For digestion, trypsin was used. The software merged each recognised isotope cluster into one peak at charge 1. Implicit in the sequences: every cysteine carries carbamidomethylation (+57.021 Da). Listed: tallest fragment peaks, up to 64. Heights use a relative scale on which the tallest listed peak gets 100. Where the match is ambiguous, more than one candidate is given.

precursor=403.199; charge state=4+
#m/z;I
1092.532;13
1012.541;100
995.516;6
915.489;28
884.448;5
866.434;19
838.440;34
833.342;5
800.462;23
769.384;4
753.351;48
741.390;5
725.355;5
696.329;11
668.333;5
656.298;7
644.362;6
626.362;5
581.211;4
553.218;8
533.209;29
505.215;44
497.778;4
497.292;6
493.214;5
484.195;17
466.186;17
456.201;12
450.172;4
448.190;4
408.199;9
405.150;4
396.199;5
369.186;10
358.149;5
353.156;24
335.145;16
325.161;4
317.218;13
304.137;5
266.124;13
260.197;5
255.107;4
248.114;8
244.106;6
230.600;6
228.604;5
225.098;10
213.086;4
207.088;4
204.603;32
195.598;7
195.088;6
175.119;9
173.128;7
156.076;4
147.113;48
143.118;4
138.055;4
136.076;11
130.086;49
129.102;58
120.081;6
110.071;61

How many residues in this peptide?
15 residues long.

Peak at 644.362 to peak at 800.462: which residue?
Spacing 156.100 -> arginine (R), residue mass 156.101.

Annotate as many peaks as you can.
147.11 (y1) | 260.20 (y2) | 317.22 (y3) | 644.36 (y6) | 800.46 (y7) | 915.49 (y8) | 1012.54 (y9) | 266.12 (b3) | 353.16 (b4) | 484.20 (b5) | 129.10 (y1-H2O) | 130.09 (y1-NH3) | 995.52 (y9-NH3) | 248.11 (b3-H2O) | 335.15 (b4-H2O) | 466.19 (b5-H2O) | 581.21 (b6-NH3) | 325.16 (a4) | 456.20 (a5) | 207.09 (int HS-H2O) | 213.09 (int PD) | 225.10 (int HS) | 369.19 (int PDR) | 696.33 (int PDRPTE) | 110.07 (imm H)

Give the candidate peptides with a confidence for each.
GAHSMNPDRPTEGLK (99%)

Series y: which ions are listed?
y1, y2, y3, y6, y7, y8 and y9.

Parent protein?
Nucleolar GTP-binding protein 2 (SFRICE_030106, A0A2H1WTS7, Spodoptera frugiperda), residues 19 to 33; it is shared, with other genes numbering 1.

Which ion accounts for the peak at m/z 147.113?
For m/z 147.113, the assignment is y1: the last residue (K), charge 1+.